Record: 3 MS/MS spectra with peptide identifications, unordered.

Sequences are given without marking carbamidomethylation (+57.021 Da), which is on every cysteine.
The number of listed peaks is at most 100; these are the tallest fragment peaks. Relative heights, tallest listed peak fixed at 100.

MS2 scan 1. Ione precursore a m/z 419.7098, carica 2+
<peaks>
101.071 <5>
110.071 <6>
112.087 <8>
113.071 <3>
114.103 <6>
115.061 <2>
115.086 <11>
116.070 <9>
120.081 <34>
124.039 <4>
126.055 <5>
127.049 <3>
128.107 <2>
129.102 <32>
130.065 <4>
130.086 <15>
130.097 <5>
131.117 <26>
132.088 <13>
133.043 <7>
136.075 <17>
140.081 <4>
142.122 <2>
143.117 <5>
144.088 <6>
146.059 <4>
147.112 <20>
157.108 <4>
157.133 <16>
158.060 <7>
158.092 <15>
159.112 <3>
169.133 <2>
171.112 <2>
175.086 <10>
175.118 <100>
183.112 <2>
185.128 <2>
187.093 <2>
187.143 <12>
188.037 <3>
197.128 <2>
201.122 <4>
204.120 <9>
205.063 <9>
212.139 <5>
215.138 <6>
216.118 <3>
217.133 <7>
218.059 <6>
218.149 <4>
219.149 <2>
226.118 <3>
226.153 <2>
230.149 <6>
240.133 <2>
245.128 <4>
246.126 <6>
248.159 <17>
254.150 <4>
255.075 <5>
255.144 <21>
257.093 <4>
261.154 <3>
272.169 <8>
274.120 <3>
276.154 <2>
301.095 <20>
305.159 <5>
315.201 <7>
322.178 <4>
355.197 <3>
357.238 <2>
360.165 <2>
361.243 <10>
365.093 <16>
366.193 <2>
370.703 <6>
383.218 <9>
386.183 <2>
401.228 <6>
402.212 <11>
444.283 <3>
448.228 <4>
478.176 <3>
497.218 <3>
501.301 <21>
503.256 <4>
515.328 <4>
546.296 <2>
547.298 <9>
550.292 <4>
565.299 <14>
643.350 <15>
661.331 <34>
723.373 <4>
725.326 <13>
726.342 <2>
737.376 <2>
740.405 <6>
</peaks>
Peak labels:
147.112 y1 +K
248.159 y2 +T
361.243 y3 +L
565.299 y5 +GM[Oxidation]
725.326 y6 +C
274.120 b2 +LC
478.176 b4 +GM[Oxidation]
129.102 y1-H2O
130.086 y1-NH3
230.149 y2-H2O
444.283 y4-CH4SO
501.301 y5-CH4SO
661.331 y6-CH4SO
246.126 a2
133.043 imm(C(cam))
Best match: LCGM[Oxidation]LTK, probability 0.90

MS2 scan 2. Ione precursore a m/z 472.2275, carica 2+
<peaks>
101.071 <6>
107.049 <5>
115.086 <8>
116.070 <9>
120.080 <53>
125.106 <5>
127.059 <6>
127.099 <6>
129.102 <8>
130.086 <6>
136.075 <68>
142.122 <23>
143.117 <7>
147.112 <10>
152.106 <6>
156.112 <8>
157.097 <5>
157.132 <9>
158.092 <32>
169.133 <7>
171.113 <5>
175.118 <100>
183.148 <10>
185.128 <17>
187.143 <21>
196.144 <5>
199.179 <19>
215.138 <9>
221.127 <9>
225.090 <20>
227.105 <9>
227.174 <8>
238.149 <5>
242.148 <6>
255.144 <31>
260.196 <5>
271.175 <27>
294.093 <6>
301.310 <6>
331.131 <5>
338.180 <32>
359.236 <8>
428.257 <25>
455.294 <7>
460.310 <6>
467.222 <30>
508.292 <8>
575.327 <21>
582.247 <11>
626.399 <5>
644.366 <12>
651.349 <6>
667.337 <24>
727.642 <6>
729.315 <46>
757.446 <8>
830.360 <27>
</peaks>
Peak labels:
175.118 y1 +R
338.180 y2 +Y
467.222 y3 +E
582.247 y4 +D
729.315 y5 +F
830.360 y6 +T
215.138 b2 +LT
158.092 y1-NH3
187.143 a2
120.080 imm(F)
136.075 imm(Y)
Best match: LTFDEYR, probability 0.99

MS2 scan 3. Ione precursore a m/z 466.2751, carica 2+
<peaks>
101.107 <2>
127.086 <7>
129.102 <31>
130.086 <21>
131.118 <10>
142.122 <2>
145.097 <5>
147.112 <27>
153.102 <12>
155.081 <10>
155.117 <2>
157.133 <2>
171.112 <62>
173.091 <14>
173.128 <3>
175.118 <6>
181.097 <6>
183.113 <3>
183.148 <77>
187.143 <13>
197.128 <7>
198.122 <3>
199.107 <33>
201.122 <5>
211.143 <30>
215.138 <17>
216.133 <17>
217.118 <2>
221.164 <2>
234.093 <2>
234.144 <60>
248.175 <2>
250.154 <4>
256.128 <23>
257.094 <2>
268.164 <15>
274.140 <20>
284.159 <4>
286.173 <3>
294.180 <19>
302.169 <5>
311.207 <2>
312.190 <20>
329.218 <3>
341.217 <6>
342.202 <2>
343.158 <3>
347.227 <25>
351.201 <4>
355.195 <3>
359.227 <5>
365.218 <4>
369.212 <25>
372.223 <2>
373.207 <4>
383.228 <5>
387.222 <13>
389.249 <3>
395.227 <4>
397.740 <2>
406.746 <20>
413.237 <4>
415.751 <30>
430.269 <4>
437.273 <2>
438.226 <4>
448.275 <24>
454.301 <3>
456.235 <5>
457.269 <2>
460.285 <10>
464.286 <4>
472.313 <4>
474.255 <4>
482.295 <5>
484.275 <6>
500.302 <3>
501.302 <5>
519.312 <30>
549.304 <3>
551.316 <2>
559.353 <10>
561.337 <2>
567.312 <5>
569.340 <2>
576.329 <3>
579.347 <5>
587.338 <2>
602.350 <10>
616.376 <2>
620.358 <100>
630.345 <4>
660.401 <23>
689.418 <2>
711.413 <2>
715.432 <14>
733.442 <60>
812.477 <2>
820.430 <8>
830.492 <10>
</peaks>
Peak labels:
147.112 y1 +K
234.144 y2 +S
347.227 y3 +L
448.275 y4 +T
519.312 y5 +A
620.358 y6 +T
733.442 y7 +L
830.492 y8 +P
415.751 y8(2+)
199.107 b2 +TP
312.190 b3 +L
413.237 b4 +T
484.275 b5 +A
129.102 y1-H2O
130.086 y1-NH3
216.133 y2-H2O
217.118 y2-NH3
329.218 y3-H2O
430.269 y4-H2O
501.302 y5-H2O
602.350 y6-H2O
302.169 y6-NH3(2+)
715.432 y7-H2O
812.477 y8-H2O
406.746 y8-H2O(2+)
181.097 b2-H2O
294.180 b3-H2O
395.227 b4-H2O
567.312 b6-H2O
171.112 a2
457.269 precursor-H2O(2+)
145.097 internal-TA-CO
155.081 internal-TA-H2O
173.091 internal-TA
173.128 internal-LS-CO
183.113 internal-LS-H2O
183.148 internal-PL-CO
187.143 internal-LT-CO
197.128 internal-LT-H2O
201.122 internal-LS
211.143 internal-PL
215.138 internal-LT
256.128 internal-TAT-H2O
268.164 internal-LTA-H2O
274.140 internal-TAT
286.173 internal-LTA
373.207 internal-ATLS
383.228 internal-PLTA
387.222 internal-LTAT
101.107 imm(K)
Best match: TPLTATLSK, probability 0.99

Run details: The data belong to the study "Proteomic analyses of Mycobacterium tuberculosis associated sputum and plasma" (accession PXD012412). The study's record names Mycobacterium tuberculosis and Homo sapiens. The protease used was trypsin. Fragmentation: HCD; instrument: Q Exactive.